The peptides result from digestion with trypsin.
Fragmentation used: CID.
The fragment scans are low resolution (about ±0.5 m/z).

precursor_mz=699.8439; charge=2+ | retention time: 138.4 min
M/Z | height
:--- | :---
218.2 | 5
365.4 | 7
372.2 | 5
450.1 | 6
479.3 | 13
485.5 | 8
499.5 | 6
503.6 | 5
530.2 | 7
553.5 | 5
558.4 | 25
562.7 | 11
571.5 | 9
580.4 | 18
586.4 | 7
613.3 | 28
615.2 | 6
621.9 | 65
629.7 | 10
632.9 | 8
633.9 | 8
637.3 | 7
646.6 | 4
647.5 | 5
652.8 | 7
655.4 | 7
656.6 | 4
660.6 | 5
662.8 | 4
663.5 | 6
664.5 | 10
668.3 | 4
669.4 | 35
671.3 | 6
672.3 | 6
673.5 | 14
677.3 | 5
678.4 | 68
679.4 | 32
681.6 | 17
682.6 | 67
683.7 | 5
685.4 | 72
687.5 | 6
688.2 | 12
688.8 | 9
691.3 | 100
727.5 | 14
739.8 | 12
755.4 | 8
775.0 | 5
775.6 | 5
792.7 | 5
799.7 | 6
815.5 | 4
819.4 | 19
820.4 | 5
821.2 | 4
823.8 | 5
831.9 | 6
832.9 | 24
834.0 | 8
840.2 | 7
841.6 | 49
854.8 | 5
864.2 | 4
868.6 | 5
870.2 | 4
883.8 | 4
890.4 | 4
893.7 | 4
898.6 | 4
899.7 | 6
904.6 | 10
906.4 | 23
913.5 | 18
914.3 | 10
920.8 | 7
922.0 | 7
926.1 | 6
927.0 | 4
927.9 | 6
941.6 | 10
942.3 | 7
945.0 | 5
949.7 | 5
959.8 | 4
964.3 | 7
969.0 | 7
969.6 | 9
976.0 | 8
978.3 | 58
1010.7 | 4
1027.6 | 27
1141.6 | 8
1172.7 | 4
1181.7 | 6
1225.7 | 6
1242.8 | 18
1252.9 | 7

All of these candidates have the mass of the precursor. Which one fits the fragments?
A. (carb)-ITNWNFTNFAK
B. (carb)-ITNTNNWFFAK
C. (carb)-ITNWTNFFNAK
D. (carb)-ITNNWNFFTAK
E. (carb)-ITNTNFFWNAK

A: (carb)-ITNWNFTNFAK. Count of matched b and y ions: 18 for A, 11 for B, 13 for C, 13 for D and 10 for E.

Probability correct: 0.90
Peaks accounted for: 691.3 is precursor-H2O^2, 621.9 is y10^2, 841.6 is y7, 1027.6 is y8, 558.4 is b4, 819.4 is b6, 580.4 is y5, 1242.8 is y10, 727.5 is y6, 479.3 is y4, 571.5 is y9^2, 1141.6 is y9, 1252.9 is b10, 655.4 is b5-NH3, 365.4 is y3, 1225.7 is y10-NH3, 1181.7 is b9, 672.3 is b5, 372.2 is b3, 218.2 is y2, 820.4 is b6 iso1